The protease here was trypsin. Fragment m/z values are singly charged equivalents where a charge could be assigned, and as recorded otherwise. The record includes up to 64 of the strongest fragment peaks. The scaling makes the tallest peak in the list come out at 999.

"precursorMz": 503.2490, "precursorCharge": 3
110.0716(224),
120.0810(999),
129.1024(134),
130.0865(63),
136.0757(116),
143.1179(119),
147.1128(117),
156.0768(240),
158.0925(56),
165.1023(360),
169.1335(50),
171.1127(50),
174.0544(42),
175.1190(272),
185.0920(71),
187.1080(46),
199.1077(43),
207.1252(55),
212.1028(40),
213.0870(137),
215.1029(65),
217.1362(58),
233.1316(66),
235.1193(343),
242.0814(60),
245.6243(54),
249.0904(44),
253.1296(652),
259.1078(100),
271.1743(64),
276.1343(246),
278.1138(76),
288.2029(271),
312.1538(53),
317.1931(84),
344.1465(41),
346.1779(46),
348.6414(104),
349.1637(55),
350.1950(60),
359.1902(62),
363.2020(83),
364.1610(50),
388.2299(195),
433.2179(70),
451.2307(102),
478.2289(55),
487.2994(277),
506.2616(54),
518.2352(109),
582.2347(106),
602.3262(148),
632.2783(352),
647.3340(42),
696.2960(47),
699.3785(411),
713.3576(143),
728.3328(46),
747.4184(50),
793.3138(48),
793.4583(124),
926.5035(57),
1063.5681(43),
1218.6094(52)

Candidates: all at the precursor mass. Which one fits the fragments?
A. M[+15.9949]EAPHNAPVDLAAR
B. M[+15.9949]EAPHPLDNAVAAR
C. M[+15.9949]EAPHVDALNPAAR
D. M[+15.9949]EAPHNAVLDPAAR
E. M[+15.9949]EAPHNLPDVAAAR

Answer: E

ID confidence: 95%
Lower-ranked matches: MEAP[+15.9949]HNLPDVAAAR (5%)
Matched peaks, assuming the first: imm H 110.0716, y1-NH3 158.0925, y1 175.1190, b2-CH4SO 213.0870, a2 249.0904, PDV internal 312.1538, y3 317.1931, b6++ 348.6414, PHN internal 349.1637, y7++ 350.1950, y4 388.2299, y5 487.2994, b5-CH4SO 518.2352, b5 582.2347, y6 602.3262, b6-CH4SO 632.2783, y7 699.3785, y9 926.5035, y10 1063.5681